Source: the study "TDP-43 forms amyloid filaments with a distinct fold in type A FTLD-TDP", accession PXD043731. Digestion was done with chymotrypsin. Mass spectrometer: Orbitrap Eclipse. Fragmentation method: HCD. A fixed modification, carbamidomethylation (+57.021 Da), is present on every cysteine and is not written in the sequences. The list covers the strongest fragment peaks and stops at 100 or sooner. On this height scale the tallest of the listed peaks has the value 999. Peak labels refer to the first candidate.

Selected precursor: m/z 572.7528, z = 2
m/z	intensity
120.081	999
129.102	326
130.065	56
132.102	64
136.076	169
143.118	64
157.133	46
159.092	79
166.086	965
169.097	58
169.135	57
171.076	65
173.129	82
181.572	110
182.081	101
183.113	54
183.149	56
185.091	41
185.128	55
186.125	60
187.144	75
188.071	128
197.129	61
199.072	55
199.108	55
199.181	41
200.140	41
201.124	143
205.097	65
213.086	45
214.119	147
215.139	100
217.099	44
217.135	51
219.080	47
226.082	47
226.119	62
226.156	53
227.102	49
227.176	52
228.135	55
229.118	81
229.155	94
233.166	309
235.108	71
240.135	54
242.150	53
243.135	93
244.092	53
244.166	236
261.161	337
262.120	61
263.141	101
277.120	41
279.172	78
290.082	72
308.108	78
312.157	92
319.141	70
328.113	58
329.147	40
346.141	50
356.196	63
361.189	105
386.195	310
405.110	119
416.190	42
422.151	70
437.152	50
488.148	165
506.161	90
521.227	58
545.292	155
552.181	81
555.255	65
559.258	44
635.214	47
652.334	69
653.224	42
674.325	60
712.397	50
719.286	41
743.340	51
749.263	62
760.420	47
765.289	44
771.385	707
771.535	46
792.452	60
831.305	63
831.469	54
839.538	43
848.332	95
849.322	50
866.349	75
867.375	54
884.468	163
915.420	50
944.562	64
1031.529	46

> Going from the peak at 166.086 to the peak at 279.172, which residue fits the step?
gap=113.086; residue=leucine or isoleucine (L/I); residue mass=113.084

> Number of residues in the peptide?
Length: 9 residues.

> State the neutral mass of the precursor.
(m/z − 1.00728) × 2 = 1143.491 Da.

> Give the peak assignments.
{"imm. F": 120.081, "y1": 166.086, "a2": 186.125, "b2": 214.119, "y2-H2O": 261.161, "y2": 279.172, "b3": 361.189, "internal-CED": 405.110, "internal-NFC": 422.151, "internal-FCE": 437.152, "internal-CEDT": 506.161, "b4": 521.227, "internal-FCED": 552.181, "b6": 765.289, "b7-H2O": 848.332, "b7-NH3": 849.322, "b7": 866.349}

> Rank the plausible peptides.
VNFCEDTIF
Assignment confidence: 99%
Also possible: -